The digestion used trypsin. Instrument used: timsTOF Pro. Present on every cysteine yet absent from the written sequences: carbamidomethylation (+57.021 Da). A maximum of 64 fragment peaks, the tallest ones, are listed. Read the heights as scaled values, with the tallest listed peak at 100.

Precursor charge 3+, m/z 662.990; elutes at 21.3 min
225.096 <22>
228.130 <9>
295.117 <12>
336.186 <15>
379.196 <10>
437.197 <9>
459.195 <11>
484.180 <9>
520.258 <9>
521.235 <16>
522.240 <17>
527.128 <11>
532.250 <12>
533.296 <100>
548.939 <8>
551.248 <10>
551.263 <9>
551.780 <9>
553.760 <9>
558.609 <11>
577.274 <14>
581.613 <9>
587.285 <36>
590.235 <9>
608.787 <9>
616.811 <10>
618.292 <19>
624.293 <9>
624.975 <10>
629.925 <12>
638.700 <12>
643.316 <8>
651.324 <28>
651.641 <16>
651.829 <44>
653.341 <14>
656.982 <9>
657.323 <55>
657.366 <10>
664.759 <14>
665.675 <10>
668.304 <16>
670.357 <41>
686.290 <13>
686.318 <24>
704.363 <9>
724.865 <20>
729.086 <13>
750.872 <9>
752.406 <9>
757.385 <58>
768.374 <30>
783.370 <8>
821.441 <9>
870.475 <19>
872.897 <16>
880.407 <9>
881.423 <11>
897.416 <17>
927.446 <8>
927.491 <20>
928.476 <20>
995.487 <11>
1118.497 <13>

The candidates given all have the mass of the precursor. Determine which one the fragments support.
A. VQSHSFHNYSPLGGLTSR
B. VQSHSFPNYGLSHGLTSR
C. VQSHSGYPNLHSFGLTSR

B (VQSHSFPNYGLSHGLTSR). b and y ions with a match: 6 for A, 13 for B and 4 for C.

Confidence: high
What each peak is: 533.296 [y5] | 670.357 [y6] | 757.385 [y7] | 379.196 [y7^2+] | 870.475 [y8] | 927.491 [y9] | 651.324 [y12^2+] | 724.865 [y13^2+] | 768.374 [y14^2+] | 880.407 [y16^2+] | 587.285 [y16^3+] | 228.130 [b2] | 686.318 [b6] | 783.370 [b7] | 897.416 [b8] | 521.235 [b5-18] | 668.304 [b6-18] | 656.982 [precursor-18^3+] | 657.323 [precursor-17^3+] | 225.096 [internal-SH] | 459.195 [internal-SHSF] | 651.829 [y12^2+ M+1]